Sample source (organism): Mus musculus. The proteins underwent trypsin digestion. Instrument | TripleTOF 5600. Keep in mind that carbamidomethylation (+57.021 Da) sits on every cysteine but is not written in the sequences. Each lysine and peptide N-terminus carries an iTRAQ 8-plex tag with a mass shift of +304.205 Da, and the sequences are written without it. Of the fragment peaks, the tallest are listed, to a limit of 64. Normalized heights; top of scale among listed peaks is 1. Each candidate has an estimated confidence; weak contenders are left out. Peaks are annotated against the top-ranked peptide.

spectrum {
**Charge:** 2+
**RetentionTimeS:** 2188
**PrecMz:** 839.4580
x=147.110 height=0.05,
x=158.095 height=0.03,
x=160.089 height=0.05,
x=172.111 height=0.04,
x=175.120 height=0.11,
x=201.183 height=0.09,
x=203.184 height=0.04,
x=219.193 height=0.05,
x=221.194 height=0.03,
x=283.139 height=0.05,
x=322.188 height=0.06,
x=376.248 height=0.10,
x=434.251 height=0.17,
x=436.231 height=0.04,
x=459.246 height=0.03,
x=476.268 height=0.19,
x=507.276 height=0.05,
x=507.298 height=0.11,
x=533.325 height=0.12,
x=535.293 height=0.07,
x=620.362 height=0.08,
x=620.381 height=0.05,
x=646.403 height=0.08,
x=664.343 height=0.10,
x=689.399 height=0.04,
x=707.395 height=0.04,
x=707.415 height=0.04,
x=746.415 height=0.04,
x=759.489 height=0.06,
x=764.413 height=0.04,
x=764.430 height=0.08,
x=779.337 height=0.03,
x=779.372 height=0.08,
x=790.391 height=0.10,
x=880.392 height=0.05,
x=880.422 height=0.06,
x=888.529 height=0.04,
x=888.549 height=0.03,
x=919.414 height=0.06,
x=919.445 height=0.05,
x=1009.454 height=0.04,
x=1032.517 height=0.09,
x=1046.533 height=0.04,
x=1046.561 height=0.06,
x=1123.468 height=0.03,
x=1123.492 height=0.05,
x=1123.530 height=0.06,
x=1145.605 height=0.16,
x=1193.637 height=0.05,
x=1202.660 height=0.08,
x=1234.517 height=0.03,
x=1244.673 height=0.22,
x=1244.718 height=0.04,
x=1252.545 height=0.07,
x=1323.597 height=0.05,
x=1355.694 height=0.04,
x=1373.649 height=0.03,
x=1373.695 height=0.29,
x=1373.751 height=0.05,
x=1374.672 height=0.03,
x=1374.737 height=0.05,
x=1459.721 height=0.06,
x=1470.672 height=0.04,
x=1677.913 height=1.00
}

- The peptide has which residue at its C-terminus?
  Arginine, i.e. R.

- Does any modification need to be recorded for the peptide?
  No, nothing to report.

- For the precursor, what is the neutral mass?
  Neutral mass = 2 × (m/z − 1.00728) = 1676.901 Da.

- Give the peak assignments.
  175.120: y1
476.268: y4
790.391: y7
919.445: y8
1032.517: y9
1145.605: y10
1244.673: y11
434.251: b1
533.325: b2
646.403: b3
759.489: b4
888.529: b5
1202.660: b8
158.095: y1-NH3
459.246: y4-NH3
1677.913: p

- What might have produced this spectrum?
    EVLLEAQDMAVR [0.99]

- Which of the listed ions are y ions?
  y1, y4, y7, y8, y9, y10 and y11.

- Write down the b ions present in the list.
  b1, b2, b3, b4, b5 and b8.